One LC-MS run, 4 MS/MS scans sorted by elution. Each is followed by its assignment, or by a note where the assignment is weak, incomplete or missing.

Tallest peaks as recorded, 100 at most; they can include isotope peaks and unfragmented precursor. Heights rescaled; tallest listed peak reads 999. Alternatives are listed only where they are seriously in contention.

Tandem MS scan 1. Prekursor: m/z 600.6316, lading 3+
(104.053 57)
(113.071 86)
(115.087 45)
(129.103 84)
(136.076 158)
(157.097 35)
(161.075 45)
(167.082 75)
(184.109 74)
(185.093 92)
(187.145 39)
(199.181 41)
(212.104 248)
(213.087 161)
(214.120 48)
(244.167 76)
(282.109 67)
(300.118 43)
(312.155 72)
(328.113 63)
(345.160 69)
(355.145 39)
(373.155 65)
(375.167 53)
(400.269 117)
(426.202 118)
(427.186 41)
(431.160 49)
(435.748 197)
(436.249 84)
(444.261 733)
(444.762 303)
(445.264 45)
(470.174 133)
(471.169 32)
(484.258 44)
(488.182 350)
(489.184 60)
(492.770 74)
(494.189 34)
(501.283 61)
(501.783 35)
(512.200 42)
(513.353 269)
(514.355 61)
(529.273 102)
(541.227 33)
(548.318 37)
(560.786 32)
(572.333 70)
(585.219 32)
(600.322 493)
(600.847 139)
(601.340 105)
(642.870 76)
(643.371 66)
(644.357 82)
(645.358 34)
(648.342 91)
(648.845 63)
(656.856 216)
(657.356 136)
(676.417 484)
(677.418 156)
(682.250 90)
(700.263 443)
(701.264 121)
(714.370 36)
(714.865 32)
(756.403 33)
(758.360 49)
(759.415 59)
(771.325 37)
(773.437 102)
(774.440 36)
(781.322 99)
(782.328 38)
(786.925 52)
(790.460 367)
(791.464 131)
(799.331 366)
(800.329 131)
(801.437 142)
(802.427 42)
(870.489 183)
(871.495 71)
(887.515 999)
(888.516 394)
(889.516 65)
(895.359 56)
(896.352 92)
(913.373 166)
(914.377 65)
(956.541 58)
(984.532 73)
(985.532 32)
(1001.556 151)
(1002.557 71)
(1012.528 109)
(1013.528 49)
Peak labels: 244.167 y2+ +PK; 400.269 y3+ +R; 513.353 y4+ +I; 676.417 y5+ +Y; 790.460 y6+ +N; 887.515 y7+ +P; 444.261 y7++; 1001.556 y8+ +N; 501.283 y8++; 656.856 y11++ +PDV; 714.370 y12++ +D; 373.155 b4+; 488.182 b5+ +D; 700.263 b7+ +PD; 799.331 b8+ +V; 913.373 b9+ +N; 129.103 y1-H2O+; 773.437 y6-NH3+; 870.489 y7-NH3+; 435.748 y7-NH3++; 984.532 y8-NH3+; 492.770 y8-NH3++; 648.342 y11-NH3++; 355.145 b4-H2O+; 470.174 b5-H2O+; 682.250 b7-H2O+; 781.322 b8-H2O+; 895.359 b9-H2O+; 896.352 b9-NH3+; 161.075 a2+; 345.160 a4+; 157.097 int. T[Dehydrated]T-CO; 167.082 int. T[Dehydrated]T-H2O; 184.109 int. NP-CO; 185.093 int. T[Dehydrated]T; 212.104 int. NP; 213.087 int. DP; 214.120 int. VN; 282.109 int. T[Dehydrated]TD-H2O; 300.118 int. T[Dehydrated]TD; 312.155 int. PDV; 328.113 int. DPD; 375.167 int. PNY; 426.202 int. PDVN; 427.186 int. DPDV; 431.160 int. MT[Dehydrated]TD; 644.357 int. PNYIR; 104.053 Imm-M; 136.076 Imm-Y; 436.249 y7-NH3++ M+1; 444.762 y7++ M+1; 445.264 y7++ M+2; 489.184 b5+ M+1; 501.783 y8++ M+1; 514.355 y4+ M+1; 645.358 int. PNYIR M+1; 648.845 y11-NH3++ M+1; 657.356 y11++ M+1; 677.418 y5+ M+1; 701.264 b7+ M+1; 714.865 y12++ M+1; 774.440 y6-NH3+ M+1; 782.328 b8-H2O+ M+1; 791.464 y6+ M+1; 800.329 b8+ M+1; 871.495 y7-NH3+ M+1; 888.516 y7+ M+1; 889.516 y7+ M+2; 914.377 b9+ M+1; 985.532 y8-NH3+ M+1; 1002.557 y8+ M+1
Suggested sequence: GMT[Dehydrated]TDPDVNPNYIRPK, probability 0.45; alternatively GMTT[Dehydrated]DPDVNPNYIRPK, probability 0.45
The site of the modification is ambiguous.
Neutral mass: 1798.873 Da

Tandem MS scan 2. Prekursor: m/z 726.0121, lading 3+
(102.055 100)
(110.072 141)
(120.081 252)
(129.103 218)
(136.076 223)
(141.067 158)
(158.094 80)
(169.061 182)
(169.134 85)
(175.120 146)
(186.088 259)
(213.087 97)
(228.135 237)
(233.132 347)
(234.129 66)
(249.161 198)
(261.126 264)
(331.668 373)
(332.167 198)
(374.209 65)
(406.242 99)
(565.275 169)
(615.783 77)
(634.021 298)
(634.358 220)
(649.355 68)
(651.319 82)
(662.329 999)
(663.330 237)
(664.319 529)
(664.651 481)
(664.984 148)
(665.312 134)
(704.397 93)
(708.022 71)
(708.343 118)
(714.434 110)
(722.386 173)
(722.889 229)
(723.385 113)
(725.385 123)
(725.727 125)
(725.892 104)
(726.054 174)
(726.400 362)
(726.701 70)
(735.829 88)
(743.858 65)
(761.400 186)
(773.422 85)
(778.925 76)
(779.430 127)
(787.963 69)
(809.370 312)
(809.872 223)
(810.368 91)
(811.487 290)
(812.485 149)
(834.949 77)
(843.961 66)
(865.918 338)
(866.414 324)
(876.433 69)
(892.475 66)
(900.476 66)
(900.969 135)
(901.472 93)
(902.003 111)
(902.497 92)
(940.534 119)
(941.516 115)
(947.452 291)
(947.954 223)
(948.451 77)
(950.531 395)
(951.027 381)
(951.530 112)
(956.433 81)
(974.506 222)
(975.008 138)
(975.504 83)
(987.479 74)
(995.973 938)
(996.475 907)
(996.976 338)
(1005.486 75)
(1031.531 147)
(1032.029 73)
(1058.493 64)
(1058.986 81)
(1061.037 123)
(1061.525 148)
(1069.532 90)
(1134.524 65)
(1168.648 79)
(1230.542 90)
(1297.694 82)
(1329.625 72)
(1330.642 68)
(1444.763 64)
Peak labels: 175.120 y1+ +R; 565.275 y5+; 662.329 y6+ +P; 331.668 y6++; 761.400 y7+ +V; 876.433 y8+ +D; 735.829 y12++; 809.370 y13++ +F; 865.918 y14++ +I; 947.452 y15++ +Y; 995.973 y16++ +P; 664.319 y16+++; 186.088 b2+ +AN; 169.061 b2-NH3+; 158.094 a2+; 374.209 int. PYI; 102.055 Imm-E; 120.081 Imm-F; 136.076 Imm-Y; 332.167 y6++ M+1; 663.330 y6+ M+1; 664.651 y16+++ M+1; 664.984 y16+++ M+2; 665.312 y16+++ M+3; 809.872 y13++ M+1; 810.368 y13++ M+2; 866.414 y14++ M+1; 947.954 y15++ M+1; 948.451 y15++ M+2; 996.475 y16++ M+1; 996.976 y16++ M+2
Suggested sequence: ANPYIFWKEEDVPGGFER, carrying a sodium ion in place of a proton (+21.982 Da) at an undetermined site, probability 0.90
Neutral mass: 2175.014 Da

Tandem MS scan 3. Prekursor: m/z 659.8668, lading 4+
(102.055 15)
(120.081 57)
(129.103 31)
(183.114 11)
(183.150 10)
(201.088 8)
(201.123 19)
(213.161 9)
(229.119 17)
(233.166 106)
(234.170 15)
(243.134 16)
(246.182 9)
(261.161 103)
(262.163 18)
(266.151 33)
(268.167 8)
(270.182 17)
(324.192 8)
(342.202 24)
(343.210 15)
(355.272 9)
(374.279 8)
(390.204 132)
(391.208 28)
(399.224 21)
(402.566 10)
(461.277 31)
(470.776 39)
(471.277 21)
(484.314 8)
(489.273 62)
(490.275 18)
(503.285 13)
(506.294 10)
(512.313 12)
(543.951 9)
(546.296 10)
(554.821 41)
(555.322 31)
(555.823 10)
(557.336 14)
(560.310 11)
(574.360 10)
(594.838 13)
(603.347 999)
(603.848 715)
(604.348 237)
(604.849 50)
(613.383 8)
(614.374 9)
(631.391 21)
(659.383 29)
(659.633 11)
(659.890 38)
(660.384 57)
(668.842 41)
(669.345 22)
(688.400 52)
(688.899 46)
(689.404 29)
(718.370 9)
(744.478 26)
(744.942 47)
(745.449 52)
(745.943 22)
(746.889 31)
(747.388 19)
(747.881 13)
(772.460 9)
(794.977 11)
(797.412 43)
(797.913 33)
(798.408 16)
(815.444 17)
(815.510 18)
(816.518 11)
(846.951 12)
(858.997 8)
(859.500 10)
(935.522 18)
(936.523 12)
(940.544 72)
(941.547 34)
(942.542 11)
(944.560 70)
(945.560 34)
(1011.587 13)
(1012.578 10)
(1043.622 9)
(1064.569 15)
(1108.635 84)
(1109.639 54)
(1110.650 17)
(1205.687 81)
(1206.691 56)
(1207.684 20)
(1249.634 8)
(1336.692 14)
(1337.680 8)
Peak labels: 246.182 y2+ +VK; 374.279 y3+ +K; 935.522 y8+; 1064.569 y9+ +E; 668.842 y12++ +SGQ; 718.370 y13++ +V; 746.889 y14++ +G; 797.412 y15++ +T; 846.951 y16++ +V; 631.391 b5+; 744.478 b6+ +L; 815.510 b7+ +A; 944.560 b8+ +E; 1043.622 b9+ +V; 129.103 y1-H2O+; 613.383 b5-H2O+; 614.374 b5-NH3+; 102.055 Imm-E; 120.081 Imm-F; 669.345 y12++ M+1; 747.388 y14++ M+1; 797.913 y15++ M+1; 798.408 y15++ M+2; 816.518 b7+ M+1; 936.523 y8+ M+1; 945.560 b8+ M+1
Suggested sequence: IRFLTLAEVTGVSGQEGD[Methyl]FEVKVK, probability 0.20; alternatively IRFLTLAEVTGVSGQEGDFE[Methyl]VKVK, probability 0.10; alternatively IRFLTLAEVTGVSGQEGDFEVK[Methyl]VK, probability 0.05
The site of the modification is ambiguous.
Neutral mass: 2635.438 Da

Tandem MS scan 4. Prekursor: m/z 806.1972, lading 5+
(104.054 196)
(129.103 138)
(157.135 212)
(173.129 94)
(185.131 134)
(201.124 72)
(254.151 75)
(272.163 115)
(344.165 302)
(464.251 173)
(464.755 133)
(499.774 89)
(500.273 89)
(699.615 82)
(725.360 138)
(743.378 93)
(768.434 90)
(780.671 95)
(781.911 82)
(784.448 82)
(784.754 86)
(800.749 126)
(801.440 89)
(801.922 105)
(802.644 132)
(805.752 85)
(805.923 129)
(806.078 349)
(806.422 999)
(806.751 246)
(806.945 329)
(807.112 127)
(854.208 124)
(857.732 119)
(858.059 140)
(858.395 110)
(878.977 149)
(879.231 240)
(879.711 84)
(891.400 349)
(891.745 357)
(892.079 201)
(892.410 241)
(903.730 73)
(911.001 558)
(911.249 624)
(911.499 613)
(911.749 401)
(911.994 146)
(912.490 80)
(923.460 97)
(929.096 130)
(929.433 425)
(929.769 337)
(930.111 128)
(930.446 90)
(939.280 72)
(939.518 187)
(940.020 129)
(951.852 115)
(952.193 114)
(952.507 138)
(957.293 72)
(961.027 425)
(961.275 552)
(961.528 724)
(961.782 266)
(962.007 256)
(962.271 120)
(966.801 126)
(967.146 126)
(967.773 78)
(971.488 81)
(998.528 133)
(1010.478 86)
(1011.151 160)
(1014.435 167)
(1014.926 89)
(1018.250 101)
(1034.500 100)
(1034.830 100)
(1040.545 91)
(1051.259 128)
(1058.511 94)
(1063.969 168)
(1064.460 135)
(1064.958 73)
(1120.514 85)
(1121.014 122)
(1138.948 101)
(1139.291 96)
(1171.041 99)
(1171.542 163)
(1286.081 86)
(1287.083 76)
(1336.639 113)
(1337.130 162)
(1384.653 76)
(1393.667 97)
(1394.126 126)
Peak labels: 344.165 y3+ +PPM; 1014.435 y19++; 1063.969 y20++ +V; 1120.514 y21++ +L; 1171.041 y22++ +T; 1286.081 y24++ +TE; 857.732 y24+++; 1336.639 y25++ +T; 891.400 y25+++; 929.096 y26+++ +L; 966.801 y27+++ +I; 1010.478 y28+++ +M; 272.163 b3+ +SAL; 743.378 b8+; 998.528 b11+ +IAA; 1384.653 y26-NH3++; 254.151 b3-H2O+; 725.360 b8-H2O+; 104.054 Imm-M; 858.059 y24+++ M+1; 858.395 y24+++ M+2; 1121.014 y21++ M+1; 1171.542 y22++ M+1; 1337.130 y25++ M+1
Suggested sequence: SALQNAASIAAMILTTETLVAEKPEKEKDTGMGGGM[Oxidation]PPM, carrying a sodium ion in place of a proton (+21.982 Da) at an undetermined site, probability 0.20; alternatively SALQNAASIAAMILTTETLVAEKPEKEKDTGM[Oxidation]GGGMPPM + a sodium ion in place of a proton (+21.982 Da) (site open), probability 0.15
The site of the modification is ambiguous.
Neutral mass: 4025.950 Da

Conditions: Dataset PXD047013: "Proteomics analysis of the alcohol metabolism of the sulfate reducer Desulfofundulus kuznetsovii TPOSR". Source organism: Desulfofundulus sp. TPOSR. Cell pellets sonicated in Tris-HCl, reduced (DTT), denatured (urea), alkylated (acrylamide), protein aggregation capture on magnetic beads, trypsin digestion, C8 cleanup; nanoLC C18 50 min gradient, Orbitrap Exploris 480 MS/MS, label-free quantification. Sample conditions: strain: TPOSR (DSM 110707); genome: GCF_011393055.1; material: cells; treatment: lactate (20 mM) as electron donor; time: mid-exponential phase. Proteins were cut into peptides with trypsin. The measurements used Orbitrap Exploris 480 as the mass spectrometer and HCD for fragmentation.